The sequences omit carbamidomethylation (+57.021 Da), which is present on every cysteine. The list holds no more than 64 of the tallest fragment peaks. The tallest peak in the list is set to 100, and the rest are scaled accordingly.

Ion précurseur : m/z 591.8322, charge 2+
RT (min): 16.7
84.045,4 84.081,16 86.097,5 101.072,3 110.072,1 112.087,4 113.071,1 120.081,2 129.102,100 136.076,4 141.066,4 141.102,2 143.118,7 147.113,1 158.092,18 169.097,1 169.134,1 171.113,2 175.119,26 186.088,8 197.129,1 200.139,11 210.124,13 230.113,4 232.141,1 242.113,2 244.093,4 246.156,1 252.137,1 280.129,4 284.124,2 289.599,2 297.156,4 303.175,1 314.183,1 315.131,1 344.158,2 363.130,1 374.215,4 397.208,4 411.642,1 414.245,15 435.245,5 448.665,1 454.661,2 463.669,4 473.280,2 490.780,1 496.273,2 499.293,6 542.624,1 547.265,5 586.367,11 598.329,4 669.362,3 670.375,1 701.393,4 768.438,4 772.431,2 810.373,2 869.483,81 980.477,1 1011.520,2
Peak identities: 175.119: y1 | 232.141: y2 | 303.175: y3 | 374.215: y4 | 473.280: y5 | 586.367: y6 | 701.393: y7 | 772.431: y8 | 869.483: y9 | 435.245: y9^2 | 499.293: y10^2 | 186.088: b2 | 314.183: b3 | 490.780: y10-17^2 | 297.156: b3-17 | 158.092: a2 | 141.102: internal-PA-28 | 143.118: internal-VA-28 | 169.097: internal-PA | 171.113: internal-VA | 200.139: internal-AK | 284.124: internal-PAD | 397.208: internal-PADL | 496.273: internal-PADLV | 84.081: imm K-17 | 86.097: imm L/I | 112.087: imm R-17
Proposed sequence: NAKPADLVAAGR
Estimated confidence: secure, 99%
Molecular formula: C50H87N17O16
Error: -1.5 ppm
Intensity explained: 53%
Bond coverage: 10 of 11
Source protein: M16 family peptidase (CCNA_02661, A0A0H3CB39)
Residues: 448-459
Observed mass: 1181.650 Da

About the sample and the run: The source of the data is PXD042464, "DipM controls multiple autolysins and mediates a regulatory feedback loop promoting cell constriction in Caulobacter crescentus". The specimen is from Caulobacter vibrioides. Conditions of this sample: strain: NA1000 derivative; material: cells; extract: anti-FLAG co-immunoprecipitation after formaldehyde crosslinking. Peptides were produced with trypsin as the protease. Data were collected with HCD fragmentation on Q Exactive Plus.